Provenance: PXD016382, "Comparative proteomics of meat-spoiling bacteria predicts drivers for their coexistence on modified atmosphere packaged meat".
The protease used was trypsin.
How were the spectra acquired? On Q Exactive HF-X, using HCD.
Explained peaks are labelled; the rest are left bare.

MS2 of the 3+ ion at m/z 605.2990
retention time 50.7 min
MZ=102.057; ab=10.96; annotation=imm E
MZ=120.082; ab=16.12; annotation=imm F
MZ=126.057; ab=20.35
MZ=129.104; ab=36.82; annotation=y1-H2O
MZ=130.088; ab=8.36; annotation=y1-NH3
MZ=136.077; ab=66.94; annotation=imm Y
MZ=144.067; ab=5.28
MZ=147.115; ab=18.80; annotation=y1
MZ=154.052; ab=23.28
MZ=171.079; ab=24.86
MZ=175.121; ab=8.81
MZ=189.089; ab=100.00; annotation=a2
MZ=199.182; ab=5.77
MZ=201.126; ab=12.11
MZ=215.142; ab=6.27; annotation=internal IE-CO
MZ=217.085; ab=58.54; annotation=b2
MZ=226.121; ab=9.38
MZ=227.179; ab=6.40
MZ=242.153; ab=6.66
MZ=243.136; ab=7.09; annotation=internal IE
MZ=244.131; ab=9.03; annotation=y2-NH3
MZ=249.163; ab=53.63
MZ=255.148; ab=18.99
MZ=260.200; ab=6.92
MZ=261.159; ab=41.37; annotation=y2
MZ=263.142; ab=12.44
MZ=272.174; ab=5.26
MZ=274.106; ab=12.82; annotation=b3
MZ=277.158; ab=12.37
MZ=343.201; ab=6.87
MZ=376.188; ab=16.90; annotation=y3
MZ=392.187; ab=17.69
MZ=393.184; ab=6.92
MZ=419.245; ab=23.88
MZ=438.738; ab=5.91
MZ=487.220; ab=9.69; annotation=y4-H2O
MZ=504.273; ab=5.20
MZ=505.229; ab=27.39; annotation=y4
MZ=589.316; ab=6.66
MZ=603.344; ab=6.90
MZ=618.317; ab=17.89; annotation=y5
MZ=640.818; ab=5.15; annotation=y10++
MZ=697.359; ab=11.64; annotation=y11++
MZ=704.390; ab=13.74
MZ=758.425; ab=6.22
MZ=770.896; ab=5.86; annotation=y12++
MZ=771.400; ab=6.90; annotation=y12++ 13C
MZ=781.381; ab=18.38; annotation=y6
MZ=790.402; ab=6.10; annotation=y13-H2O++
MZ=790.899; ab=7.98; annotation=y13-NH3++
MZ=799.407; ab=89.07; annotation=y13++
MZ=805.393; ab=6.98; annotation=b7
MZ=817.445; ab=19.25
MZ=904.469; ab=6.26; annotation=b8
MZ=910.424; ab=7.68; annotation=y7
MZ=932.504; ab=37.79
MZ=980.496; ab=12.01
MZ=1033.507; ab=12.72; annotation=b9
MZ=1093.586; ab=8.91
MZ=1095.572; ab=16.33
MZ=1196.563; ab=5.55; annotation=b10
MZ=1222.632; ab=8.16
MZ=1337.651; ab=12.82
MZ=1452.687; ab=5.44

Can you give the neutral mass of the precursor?
A neutral mass of 1812.875 Da follows from (m/z − 1.00728) × 3.

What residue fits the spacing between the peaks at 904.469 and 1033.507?
Taking the difference yields 129.038, in agreement with glutamate (E), residue mass 129.043.

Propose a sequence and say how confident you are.
SEGFIRDVEYIEDNK [0.99]
Likely interfering peptide: IYDLTVEDLK [z=2] - 260.20: y2, 277.16: b2, 392.19: b3, 504.27: y4, 603.34: y5, 704.39: y6, 932.50: y8, 1095.57: y9